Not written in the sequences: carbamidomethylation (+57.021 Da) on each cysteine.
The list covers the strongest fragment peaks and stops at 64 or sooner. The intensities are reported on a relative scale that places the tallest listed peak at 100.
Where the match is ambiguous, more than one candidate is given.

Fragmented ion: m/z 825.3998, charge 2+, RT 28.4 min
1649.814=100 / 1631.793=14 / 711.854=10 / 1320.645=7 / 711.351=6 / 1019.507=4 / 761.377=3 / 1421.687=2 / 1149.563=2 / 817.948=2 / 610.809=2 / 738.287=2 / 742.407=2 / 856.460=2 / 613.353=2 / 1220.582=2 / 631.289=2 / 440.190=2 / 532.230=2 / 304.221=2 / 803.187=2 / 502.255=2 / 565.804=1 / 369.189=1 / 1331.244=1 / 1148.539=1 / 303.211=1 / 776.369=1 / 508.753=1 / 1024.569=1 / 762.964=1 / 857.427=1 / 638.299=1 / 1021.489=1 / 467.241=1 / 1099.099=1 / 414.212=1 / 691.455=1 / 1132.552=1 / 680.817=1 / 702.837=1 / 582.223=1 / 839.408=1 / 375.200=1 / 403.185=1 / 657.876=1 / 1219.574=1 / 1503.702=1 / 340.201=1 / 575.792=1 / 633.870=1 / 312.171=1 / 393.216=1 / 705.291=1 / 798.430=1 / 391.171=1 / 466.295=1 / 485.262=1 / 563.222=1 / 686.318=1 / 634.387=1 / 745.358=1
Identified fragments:
y(2)	303.211
y(4)	613.353
y(5)	742.407
y(7)	1019.507
y(8)	1148.539
y(9)	1219.574
y(10)	1320.645
y(11)	1421.687
y(11)^2+	711.351
b(5)	502.255
b(6)	631.289
b(12)	1503.702
y(6)-NH3	839.408
y(11)-NH3^2+	702.837
b(7)-H2O	776.369
Peptide: EVTTAEYNEFYRK (confidence 0.90)
Modifications: none; Error: +7.1 ppm; Share of listed intensity explained: 16%; Bonds covered: 9 of 12; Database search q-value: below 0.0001; Order not fixed by the main ion series: E1-V2, Y7-N8, F10-Y11

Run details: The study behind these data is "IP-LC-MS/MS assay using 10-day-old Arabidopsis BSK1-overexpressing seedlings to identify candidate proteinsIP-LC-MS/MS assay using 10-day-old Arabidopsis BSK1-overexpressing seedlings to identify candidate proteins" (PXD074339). The sample comes from Arabidopsis thaliana. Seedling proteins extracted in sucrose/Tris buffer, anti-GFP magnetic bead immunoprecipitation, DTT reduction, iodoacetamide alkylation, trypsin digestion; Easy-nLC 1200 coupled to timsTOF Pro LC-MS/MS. Conditions of this sample: material: seedlings; time: 10 days; extract: anti-GFP immunoprecipitation. Digestion protease: trypsin. The instrument in this experiment was timsTOF Pro; ions were fragmented by CID.